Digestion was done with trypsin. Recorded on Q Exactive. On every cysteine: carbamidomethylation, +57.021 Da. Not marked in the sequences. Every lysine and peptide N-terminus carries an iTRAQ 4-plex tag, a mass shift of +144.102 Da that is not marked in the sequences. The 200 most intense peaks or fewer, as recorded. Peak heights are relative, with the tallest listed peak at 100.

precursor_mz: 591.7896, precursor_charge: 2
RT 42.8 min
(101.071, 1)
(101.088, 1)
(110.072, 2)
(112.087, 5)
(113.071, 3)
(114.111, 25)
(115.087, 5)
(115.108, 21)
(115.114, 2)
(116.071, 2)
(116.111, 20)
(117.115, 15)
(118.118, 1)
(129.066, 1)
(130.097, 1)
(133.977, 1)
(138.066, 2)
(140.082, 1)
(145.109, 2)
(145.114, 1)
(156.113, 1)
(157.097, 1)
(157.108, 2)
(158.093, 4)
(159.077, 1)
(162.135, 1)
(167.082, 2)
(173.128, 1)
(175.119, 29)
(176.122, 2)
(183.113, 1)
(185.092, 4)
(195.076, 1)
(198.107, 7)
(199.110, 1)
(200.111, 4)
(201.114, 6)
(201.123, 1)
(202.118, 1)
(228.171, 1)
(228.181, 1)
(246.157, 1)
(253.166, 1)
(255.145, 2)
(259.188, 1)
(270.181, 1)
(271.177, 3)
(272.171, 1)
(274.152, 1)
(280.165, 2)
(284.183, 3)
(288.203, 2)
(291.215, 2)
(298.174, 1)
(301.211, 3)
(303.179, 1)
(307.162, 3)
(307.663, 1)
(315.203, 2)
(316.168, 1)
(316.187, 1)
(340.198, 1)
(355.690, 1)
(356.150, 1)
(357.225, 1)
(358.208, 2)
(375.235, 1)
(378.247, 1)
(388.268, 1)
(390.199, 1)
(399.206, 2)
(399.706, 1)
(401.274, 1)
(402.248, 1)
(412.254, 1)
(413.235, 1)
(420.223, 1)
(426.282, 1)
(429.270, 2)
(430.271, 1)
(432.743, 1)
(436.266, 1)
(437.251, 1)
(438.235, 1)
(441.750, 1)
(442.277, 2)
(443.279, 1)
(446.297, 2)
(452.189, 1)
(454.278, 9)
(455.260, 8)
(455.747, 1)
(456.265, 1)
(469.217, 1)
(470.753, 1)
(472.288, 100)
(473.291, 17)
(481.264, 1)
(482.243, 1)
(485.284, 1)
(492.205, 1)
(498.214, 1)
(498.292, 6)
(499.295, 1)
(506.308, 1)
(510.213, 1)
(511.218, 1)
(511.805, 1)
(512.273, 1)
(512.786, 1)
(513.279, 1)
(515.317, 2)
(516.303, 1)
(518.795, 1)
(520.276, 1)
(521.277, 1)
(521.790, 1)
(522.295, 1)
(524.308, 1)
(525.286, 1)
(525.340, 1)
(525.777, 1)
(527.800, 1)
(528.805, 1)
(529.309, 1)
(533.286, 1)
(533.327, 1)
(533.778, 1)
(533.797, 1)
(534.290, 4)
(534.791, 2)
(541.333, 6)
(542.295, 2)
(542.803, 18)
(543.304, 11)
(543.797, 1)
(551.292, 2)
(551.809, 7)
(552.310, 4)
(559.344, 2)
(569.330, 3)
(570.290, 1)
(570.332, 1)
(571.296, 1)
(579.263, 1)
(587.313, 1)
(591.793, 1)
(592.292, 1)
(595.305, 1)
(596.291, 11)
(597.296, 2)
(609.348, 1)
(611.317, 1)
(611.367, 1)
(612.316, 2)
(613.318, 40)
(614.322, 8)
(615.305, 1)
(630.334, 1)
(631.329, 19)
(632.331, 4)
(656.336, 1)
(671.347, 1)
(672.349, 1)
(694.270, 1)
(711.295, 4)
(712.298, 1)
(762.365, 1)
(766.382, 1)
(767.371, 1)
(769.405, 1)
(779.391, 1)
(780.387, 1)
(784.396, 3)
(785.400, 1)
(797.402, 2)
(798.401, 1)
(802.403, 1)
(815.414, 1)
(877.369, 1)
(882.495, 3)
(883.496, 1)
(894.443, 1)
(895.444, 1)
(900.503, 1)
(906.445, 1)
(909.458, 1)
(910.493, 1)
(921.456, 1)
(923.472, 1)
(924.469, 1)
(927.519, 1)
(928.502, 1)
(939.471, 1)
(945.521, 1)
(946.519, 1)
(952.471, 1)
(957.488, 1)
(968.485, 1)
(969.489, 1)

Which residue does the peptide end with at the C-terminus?
R (arginine).

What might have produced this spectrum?
RQS[+79.9663]DPSIR
Match confidence: almost certain
Could also be: n/a

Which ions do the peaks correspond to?
y1 +R	175.12
y2 +I	288.20
y3 +S	375.24
y4 +P	472.29
y5 +D	587.31
b1 +R	301.21
b2 +Q	429.27
b4 +S[+79.9663]D	711.30
b4^2+	356.15
y1-18	157.11
y1-17	158.09
y2-17	271.18
y3-18	357.23
y3-17	358.21
y4-18	454.28
y4-17	455.26
y5-17	570.29
y6-98	656.34
y7-98	784.40
b3-98	498.29
b4-98	613.32
b4-17	694.27
b4-98^2+	307.16
b5-98^2+	355.69
b6-98	797.40
b6-18	877.37
b6-98^2+	399.21
b7-98	910.49
b7-98^2+	455.75
a2	401.27
precursor-98^2+	542.80
precursor^2+	591.79
int(PS-28)	157.10
int(PS-18)	167.08
int(SI-28)	173.13
int(SI-18)	183.11
int(PS)	185.09
int(SI)	201.12
int(PSI-18)	280.17
int(PSI)	298.17
imm. Q	101.07
imm. R-17	112.09
whole tag	145.11
reporter	114.11
reporter	115.11
reporter	115.11
reporter	116.11
reporter	117.12
reporter isotope	118.12
y1 isotope	176.12
b4-98^2+ isotope	307.66
b6-98^2+ isotope	399.71
b2 isotope	430.27
y4-17 isotope	456.27
y4 isotope	473.29
b3-98 isotope	499.30
precursor-98^2+ isotope	543.30
precursor^2+ isotope	592.29
b4-98 isotope	614.32
b4 isotope	712.30
y7-98 isotope	785.40
b6-98 isotope	798.40

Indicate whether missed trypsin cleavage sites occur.
After R1; 1 in total.